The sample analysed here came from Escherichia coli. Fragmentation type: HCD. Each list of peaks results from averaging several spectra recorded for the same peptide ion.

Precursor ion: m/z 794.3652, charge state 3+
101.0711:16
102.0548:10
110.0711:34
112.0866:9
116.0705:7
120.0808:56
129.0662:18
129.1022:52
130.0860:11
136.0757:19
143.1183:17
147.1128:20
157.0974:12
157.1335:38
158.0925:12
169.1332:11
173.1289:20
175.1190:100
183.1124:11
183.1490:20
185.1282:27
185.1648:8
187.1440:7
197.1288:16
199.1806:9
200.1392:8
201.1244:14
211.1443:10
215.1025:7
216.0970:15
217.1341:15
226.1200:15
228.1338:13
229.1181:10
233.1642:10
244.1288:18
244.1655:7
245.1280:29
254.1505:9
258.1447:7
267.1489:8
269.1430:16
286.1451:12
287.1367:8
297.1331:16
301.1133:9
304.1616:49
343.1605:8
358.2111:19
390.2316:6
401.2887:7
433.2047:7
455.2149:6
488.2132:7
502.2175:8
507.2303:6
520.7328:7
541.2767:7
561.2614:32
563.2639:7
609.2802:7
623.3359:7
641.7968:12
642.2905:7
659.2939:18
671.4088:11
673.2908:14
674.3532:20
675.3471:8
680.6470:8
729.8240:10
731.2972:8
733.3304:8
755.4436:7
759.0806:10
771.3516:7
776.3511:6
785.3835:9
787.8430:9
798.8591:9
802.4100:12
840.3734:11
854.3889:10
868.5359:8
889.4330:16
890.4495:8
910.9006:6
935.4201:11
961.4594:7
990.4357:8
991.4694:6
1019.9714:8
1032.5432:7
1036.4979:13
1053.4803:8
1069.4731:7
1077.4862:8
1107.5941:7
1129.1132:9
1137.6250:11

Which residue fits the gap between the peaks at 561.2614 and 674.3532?
The gap equals 113.0918 and corresponds to leucine or isoleucine (L/I), which has a residue mass of 113.0841.

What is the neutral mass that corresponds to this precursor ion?
Evaluating 3 × (m/z − 1.00728) gives 2380.074 Da.

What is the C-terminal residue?
Arginine, symbol R.

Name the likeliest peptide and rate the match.
AGVDGLFFLGSGGEFSQLGAEER with a potassium ion in place of a proton (+37.956 Da) (unlocalised)
Confidence in the match: 99%
Could also be: none

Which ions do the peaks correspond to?
101.0711 -> a2 | 102.0548 -> imm. E | 112.0866 -> imm. R-NH3 | 120.0808 -> imm. F | 129.0662 -> b2 | 158.0925 -> y1-NH3 | 175.1190 -> y1 | 200.1392 -> a3 | 228.1338 -> b3 | 258.1447 -> internal-LGS | 286.1451 -> y2-H2O | 287.1367 -> y2-NH3 | 304.1616 -> y2 | 343.1605 -> b4 | 433.2047 -> y3 | 561.2614 -> y5 | 659.2939 -> y12++ | 674.3532 -> y6 | 675.3471 -> y6 M+1 | 731.2972 -> y14++ | 785.3835 -> y7-NH3 | 787.8430 -> y15++ | 802.4100 -> y7 | 889.4330 -> y8 | 890.4495 -> y8 M+1 | 991.4694 -> y18++ | 1019.9714 -> y19++ | 1036.4979 -> y9 | 1077.4862 -> y20++